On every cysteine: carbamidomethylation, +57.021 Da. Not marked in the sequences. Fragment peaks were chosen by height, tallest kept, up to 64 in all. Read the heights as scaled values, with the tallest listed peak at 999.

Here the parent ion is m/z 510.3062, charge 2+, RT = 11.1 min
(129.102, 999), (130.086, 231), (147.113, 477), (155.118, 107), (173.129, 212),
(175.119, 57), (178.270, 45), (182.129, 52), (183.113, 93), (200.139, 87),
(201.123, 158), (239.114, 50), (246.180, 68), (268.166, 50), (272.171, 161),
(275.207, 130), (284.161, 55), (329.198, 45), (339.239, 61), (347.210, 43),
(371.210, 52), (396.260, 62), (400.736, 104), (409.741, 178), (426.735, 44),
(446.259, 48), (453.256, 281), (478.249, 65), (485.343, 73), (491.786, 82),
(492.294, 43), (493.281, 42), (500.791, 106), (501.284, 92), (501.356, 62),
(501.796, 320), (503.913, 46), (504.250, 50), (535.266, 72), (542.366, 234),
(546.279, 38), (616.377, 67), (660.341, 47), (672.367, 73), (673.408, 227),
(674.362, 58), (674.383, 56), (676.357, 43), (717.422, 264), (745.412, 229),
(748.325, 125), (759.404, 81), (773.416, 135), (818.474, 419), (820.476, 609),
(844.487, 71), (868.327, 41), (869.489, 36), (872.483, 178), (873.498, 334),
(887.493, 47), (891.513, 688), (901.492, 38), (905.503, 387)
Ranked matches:
* KAFMGPLKK	confident
Calculated monoisotopic mass: 1018.5998 Da | Mass error: -1.9 ppm | Bond coverage: 7 of 8 | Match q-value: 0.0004 | From protein: Large ribosomal subunit protein uL3 (Rpl3, P27659) | Protein positions: 386-394 | Neutral mass: 1018.598 Da | Order not shown by the fragments: P6-L7
Interpreted peaks: 129.102: y1-H2O, 130.086: y1-NH3, 147.113: y1, 182.129: b2-H2O, 183.113: b2-NH3, 200.139: b2, 268.166: int. GPL, 275.207: y2, 329.198: b3-H2O, 339.239: int. PLK, 347.210: b3, 396.260: int. GPLK, 446.259: y8^2+, 478.249: b4, 485.343: y4, 501.796: prec-NH3^2+, 535.266: b5, 542.366: y5, 673.408: y6, 745.412: b7, 820.476: y7, 873.498: b8, 891.513: y8
Likely interfering peptide: LSTTDRVVK, charge 2, m/z 509.80; its peaks: 201.123: b2, 246.180: y2, 616.377: y5, 717.422: y6, 773.416: b7, 818.474: y7, 872.483: b8, 905.503: y8

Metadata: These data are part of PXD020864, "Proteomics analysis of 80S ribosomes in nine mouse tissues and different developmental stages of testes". Organism: Mus musculus. 80S monosomes isolated; proteins extracted in urea buffer, trypsin digested, desalted on tC18 Sep-Pak; nanoLC (Easy-nLC 1200, PepMap C18 trap and 25 cm analytical column) coupled to Orbitrap Fusion Lumos. Conditions of this sample: material: brain; time: adult; extract: 80S ribosome (monosome) proteins. Digestion protease: trypsin. The peptide ions were fragmented by HCD; the mass spectrometer was Orbitrap Fusion Lumos.